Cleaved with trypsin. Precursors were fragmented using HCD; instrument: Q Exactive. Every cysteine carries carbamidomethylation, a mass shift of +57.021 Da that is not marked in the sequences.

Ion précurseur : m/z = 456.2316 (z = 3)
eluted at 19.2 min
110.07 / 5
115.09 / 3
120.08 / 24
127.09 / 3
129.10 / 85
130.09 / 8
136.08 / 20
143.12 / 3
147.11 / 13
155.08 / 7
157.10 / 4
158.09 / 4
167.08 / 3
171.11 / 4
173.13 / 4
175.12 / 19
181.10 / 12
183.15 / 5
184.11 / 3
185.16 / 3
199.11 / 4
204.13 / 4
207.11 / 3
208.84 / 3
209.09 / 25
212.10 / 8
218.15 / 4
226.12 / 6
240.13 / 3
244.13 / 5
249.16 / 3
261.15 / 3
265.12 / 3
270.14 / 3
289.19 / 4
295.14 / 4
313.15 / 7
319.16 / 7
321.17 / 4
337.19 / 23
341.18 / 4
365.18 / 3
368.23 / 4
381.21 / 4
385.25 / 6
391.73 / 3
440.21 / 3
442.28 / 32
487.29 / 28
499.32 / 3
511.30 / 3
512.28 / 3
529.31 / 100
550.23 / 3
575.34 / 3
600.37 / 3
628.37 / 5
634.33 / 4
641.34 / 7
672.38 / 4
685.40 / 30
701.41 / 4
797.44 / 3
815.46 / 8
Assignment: KVLGTFGNCAN(deam)GK
ID confidence: 0.75
Close rivals: something else, 0.25
Peak annotations:
mz,ion
147.11,y1
204.13,y2
319.16,y3
550.23,y5
499.32,b5
129.10,y1-18
130.09,y1-17
685.40,b7-18
120.08,imm F